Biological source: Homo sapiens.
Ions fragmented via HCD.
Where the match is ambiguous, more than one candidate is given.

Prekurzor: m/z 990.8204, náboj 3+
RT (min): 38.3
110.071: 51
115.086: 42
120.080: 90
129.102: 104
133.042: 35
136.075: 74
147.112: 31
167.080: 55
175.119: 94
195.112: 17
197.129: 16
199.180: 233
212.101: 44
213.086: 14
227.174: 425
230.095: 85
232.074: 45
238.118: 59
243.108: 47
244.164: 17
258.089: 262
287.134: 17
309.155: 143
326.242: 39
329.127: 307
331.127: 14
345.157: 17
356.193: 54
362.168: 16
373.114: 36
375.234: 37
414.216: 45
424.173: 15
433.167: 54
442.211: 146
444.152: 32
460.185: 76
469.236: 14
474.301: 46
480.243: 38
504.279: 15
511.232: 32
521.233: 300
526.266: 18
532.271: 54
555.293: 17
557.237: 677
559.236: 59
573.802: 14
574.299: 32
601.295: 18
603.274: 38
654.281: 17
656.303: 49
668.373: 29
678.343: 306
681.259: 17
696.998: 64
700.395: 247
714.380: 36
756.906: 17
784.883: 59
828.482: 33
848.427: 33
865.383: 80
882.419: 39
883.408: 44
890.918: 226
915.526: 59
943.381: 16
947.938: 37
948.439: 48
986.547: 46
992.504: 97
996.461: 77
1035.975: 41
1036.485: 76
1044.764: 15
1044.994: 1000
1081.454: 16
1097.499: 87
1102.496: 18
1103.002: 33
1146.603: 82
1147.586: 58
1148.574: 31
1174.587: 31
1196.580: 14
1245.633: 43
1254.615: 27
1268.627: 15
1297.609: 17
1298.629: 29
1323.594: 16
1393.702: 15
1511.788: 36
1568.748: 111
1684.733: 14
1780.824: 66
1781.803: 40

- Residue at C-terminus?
  It is arginine (R).

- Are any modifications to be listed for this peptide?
  The answer is yes: carbamidomethylation on C5, deamidation on N13, carbamidomethylation on C14 and carbamidomethylation on C17.

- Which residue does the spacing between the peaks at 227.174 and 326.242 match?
  They sit 99.068 apart, and that matches valine (V) (residue mass 99.068).

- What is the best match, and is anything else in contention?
  #1 LLVPC[Carbamidomethyl]ALDPPNPN[Deamidated]C[Carbamidomethyl]YVC[Carbamidomethyl]ASKPEVTVR, 0.99

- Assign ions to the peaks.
  imm. C(cam)	133.04
imm. Y	136.08
y1	175.12
PP internal	195.11
VP internal	197.13
a2	199.18
PN internal	212.10
DP internal	213.09
b2	227.17
PC[Carbamidomethyl]-CO internal	230.10
C[Carbamidomethyl]A internal	232.07
PC[Carbamidomethyl] internal	258.09
PPN internal	309.16
b3	326.24
PC[Carbamidomethyl]A internal	329.13
C[Carbamidomethyl]AL internal	345.16
PN[Deamidated]C[Carbamidomethyl] internal	373.11
y3	375.23
PC[Carbamidomethyl]AL internal	442.21
C[Carbamidomethyl]ALD internal	460.19
y4	474.30
PPNPN[Deamidated] internal	521.23
PC[Carbamidomethyl]ALD internal	557.24
y10(2+)	573.80
PPNPN[Deamidated]C[Carbamidomethyl] internal	681.26
y6	700.40
y13(2+)	784.88
y7	828.48
y15(2+)	890.92
y8	915.53
y16(2+)	947.94
y16(2+) iso1	948.44
y9	986.55
y17(2+)	996.46
y18-H2O(2+)	1035.98
y18-NH3(2+)	1036.49
y18(2+)	1044.99
y19(2+)	1102.50
y19(2+) iso1	1103.00
y10	1146.60
b23(2+)	1298.63
y13	1568.75
y15	1780.82

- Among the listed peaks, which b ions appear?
  b2, b3 and b23.

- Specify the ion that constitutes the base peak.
  The identity of the m/z 1044.994 peak is y18(2+): the last 18 residues (PPNPNCYVCASKPEVTVR), charge 2+.

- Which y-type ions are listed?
  y1, y3, y4, y6, y7, y8, y9, y10, y13, y15, y16, y17, y18 and y19.